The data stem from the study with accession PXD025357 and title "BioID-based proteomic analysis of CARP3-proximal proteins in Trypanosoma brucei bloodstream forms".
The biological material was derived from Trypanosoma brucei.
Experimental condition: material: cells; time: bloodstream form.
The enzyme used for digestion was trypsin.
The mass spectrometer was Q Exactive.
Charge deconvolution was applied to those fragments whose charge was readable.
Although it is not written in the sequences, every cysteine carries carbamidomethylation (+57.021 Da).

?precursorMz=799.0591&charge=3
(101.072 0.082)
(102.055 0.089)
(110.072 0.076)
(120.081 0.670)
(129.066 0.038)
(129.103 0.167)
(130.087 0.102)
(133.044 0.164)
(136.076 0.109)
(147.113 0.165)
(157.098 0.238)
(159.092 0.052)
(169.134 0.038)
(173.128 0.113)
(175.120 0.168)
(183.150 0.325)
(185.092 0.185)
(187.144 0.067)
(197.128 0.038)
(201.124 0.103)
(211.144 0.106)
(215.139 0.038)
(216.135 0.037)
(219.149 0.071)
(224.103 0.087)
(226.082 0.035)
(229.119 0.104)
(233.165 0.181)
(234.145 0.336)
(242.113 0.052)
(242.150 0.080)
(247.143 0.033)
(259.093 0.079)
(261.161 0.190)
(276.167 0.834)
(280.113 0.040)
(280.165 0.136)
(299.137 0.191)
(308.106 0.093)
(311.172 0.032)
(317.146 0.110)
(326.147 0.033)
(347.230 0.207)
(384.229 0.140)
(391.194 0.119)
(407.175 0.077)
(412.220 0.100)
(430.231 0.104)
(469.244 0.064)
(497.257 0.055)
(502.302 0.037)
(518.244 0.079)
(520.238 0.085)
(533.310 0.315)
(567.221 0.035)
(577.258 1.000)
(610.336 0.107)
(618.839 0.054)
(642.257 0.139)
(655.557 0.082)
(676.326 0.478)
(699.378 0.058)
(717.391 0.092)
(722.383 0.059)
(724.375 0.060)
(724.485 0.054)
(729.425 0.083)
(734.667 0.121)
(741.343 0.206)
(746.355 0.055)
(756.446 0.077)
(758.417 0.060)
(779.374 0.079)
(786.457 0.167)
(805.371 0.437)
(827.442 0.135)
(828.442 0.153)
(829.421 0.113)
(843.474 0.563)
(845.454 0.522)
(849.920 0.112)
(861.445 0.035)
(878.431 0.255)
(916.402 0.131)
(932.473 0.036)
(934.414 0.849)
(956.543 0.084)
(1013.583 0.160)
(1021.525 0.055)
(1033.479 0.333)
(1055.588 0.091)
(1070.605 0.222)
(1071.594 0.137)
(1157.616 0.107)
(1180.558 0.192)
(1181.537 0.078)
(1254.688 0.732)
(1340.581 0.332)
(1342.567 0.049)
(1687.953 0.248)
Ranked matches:
  FLLQNTQPICFVEEVGEDTR, probability 99%
Modified residues: only the fixed ones; Error: +1.2 ppm; Protein match: COP-coated vesicle membrane protein erv25, putative (Tb10.70.0120, Q38AU2); Location: 35-54; Neutral mass: 2394.155 Da; Residues whose order the peaks leave open: F1-L2, L3-Q4, N5-T6, P8-I9
Explained peaks: 175.12 = y1, 276.17 = y2, 391.19 = y3, 520.24 = y4, 577.26 = y5, 676.33 = y6, 805.37 = y7, 934.41 = y8, 1033.48 = y9, 1180.56 = y10, 1340.58 = y11, 261.16 = b2, 502.30 = b4, 717.39 = b6, 845.45 = b7, 1055.59 = b9, 916.40 = y8-H2O, 699.38 = b6-H2O, 827.44 = b7-H2O, 233.17 = a2, 129.10 = internal-VG-CO, 157.10 = internal-VG, 183.15 = internal-PI-CO, 201.12 = internal-VE-CO, 211.14 = internal-PI, 219.15 = internal-FV-CO, 229.12 = internal-VE, 242.15 = internal-LQ, 247.14 = internal-FV, 259.09 = internal-EE, 280.11 = internal-CF-CO, 308.11 = internal-CF, 407.18 = internal-CFV, 518.24 = internal-PICF, 746.36 = internal-PICFVE, 101.07 = imm Q, 102.06 = imm E, 120.08 = imm F, 133.04 = imm C(cam)